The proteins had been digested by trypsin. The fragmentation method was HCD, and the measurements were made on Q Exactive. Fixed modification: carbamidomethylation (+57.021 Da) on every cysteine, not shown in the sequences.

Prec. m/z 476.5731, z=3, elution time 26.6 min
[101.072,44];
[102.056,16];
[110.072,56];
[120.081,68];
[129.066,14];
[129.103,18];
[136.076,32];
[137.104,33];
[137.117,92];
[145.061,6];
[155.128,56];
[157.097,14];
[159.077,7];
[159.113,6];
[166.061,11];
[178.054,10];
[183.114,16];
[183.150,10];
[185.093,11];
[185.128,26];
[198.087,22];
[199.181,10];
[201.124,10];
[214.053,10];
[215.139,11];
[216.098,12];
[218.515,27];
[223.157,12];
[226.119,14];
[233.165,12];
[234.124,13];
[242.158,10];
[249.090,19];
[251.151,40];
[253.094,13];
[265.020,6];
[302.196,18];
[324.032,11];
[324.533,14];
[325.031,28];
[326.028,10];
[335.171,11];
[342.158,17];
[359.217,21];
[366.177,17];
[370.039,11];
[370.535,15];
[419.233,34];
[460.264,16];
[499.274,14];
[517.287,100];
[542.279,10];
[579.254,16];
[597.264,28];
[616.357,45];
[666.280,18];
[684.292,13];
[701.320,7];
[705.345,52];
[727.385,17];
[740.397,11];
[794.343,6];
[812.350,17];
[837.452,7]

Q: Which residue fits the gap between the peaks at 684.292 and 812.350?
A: Gap 128.058: glutamine (Q), residue mass 128.059.

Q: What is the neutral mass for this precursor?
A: From (m/z − 1.00728) × 3 we get 1426.697 Da.

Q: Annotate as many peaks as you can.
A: y5 (517.287); y1-H2O (137.117); F immonium (120.081); H immonium (110.072); y1 (155.128); y6 (616.357); Q immonium (101.072); b2 (251.151); b6 (597.264); internal-SQ-H2O (198.087); y3 (359.217); internal-VG-CO (129.103); y2 (302.196); b7-H2O (666.280); b8 (812.350); b3 (366.177); y7-NH3 (727.385); b6-H2O (579.254); y4 (460.264); y5-H2O (499.274); internal-VG (157.097); internal-HD (253.094); b7 (684.292); a2 (223.157); internal-SQ (216.098); internal-GT (159.077); internal-SG (145.061); b8-H2O (794.343)

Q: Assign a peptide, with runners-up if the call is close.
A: LHDSSGSQVGTGFK(+8), 99%

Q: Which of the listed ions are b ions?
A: b2, b3, b6, b7 and b8.

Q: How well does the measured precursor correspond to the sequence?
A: The calculated m/z equals 476.5717; accordingly, the error equals +3.0 ppm.